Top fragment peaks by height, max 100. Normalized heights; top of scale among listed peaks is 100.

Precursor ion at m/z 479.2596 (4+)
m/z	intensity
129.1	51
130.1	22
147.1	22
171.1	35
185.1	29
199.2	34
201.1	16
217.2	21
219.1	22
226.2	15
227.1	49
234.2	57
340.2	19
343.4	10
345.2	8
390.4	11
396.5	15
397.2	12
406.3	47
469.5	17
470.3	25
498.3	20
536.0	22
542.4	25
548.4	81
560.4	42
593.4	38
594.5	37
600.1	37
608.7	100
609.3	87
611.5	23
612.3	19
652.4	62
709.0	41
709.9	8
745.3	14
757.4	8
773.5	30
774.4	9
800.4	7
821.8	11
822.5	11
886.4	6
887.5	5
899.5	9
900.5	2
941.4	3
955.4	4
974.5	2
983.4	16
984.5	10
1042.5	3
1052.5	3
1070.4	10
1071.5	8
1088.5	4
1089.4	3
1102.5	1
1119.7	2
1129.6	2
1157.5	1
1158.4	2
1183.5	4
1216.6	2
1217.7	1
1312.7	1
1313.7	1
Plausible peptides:
- LGTPELSPTERKELESK - almost certain
Modified residues: none; Molecular formula: C82H140N22O30; Monoisotopic mass: 1913.0106 Da; Bond coverage: 9 of 16; Protein match: Acetyl-CoA carboxylase 1 (Acaca, Q5SWU9); Position in protein: 2150-2166; Precursor neutral mass: 1913.009 Da
Peaks accounted for: y1-H2O 129.1, y1 147.1, b2 171.1, b4^2+ 185.1, y2-NH3 217.2, y2 234.2, y3-H2O 345.2, y10^3+ 406.3, a5 470.3, b5 498.3, y14^3+ 548.4, y9^2+ 560.4, b6-H2O 593.4, y10^2+ 608.7, b6 611.5, y11^2+ 652.4, y12^2+ 709.0, y13^2+ 773.5, y14^2+ 821.8, y9 1119.7, y10 1216.6, y10 isotope 1217.7

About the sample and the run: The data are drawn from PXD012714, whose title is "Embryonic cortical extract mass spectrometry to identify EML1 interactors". The biological source of the sample is Mus musculus. Experimental condition: strain: Swiss; material: embryonic cerebral cortex lysate; time: embryonic day 13.5; extract: Strep-Tactin pull-down, on-bead tryptic digest. The protein sample was treated with trypsin for digestion. Note that the data were acquired on Orbitrap Fusion with HCD fragmentation. Fragments were measured at unit resolution, so match them within 0.5 m/z.